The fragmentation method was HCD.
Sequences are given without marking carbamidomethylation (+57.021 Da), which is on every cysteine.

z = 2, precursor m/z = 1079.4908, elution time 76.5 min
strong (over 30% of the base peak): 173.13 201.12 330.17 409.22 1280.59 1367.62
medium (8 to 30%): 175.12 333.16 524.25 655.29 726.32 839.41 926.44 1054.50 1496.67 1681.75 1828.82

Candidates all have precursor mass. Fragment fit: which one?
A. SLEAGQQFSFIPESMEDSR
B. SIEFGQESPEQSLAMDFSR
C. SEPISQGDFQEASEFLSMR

Candidate B.

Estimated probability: 99%
Annotated peaks:
ion	m/z
y11	1280.59
y12	1367.62
y3	409.22
a2	173.13
b2	201.12
b3	330.17
y13	1496.67
y6	726.32
y8	926.44
internal-FGQ	333.16
y15	1681.75
y4	524.25
y5	655.29
y9	1054.50
y1	175.12
y7	839.41
y16	1828.82